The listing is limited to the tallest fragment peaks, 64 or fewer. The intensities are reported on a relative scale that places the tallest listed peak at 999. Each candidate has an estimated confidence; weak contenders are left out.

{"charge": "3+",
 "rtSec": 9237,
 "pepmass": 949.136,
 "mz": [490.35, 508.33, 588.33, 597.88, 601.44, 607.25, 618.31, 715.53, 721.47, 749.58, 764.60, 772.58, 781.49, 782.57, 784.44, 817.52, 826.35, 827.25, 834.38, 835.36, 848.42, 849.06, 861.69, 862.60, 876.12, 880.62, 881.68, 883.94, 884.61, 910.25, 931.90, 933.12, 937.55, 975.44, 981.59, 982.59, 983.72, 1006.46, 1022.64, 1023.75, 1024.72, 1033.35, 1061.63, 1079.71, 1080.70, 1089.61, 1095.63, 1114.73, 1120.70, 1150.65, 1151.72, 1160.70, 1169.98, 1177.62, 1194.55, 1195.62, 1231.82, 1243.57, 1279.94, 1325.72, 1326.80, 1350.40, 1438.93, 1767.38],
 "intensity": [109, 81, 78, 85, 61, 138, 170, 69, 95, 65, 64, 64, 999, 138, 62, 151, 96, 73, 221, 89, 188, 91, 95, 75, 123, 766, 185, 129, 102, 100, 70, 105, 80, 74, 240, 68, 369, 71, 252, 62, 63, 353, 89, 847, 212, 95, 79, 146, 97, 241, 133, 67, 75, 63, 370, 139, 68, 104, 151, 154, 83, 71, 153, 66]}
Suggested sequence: FC(cam)EAVNLFNVMLQEAGAAVYQETLK - 99%
Explained intensity: 84%; Bond coverage: 18 of 24; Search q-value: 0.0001; Protein match: Probable flavodoxin 1 (ykuN, O34737); Location: 98-122
Labelled peaks: y4 490.35, b4 508.33, b10++ 597.88, y5-NH3 601.44, b5 607.25, y5 618.31, b6 721.47, y6-NH3 764.60, y6 781.49, y6 iso1 782.57, b7-NH3 or y15-H2O++ 817.52, y15++ 826.35, b7 834.38, b7 iso1 835.36, b14++ 848.42, y16++ 876.12, y7 880.62, y7 iso1 881.68, b15++ 883.94, y17++ 933.12, b8 981.59, b8 iso1 982.59, b18++ 983.72, y18++ 1006.46, y9 1022.64, y9 iso1 1023.75, b19++ 1033.35, y10-H2O 1061.63, y10 1079.71, y10 iso1 1080.70, b9 1095.63, b20++ 1114.73, y11 1150.65, y11 iso1 1151.72, y21-H2O++ 1160.70, b10-NH3 1177.62, b10 1194.55, b10 iso1 1195.62, b22++ 1243.57, y12 1279.94, b11 1325.72, b11 iso1 1326.80, b12 1438.93

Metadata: Sample organism: Bacillus subtilis subsp. subtilis str. 168. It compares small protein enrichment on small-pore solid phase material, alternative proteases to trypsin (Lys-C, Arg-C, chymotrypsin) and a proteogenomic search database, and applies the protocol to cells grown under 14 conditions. Experimental condition: strain: 168 trp+; material: cells; extract: trypsin digest; method: LTQ Orbitrap Elite, CID. Enzymatic digestion was performed using trypsin. Precursors were fragmented using CID. Low-resolution MS/MS; allow 0.5 m/z on fragment masses.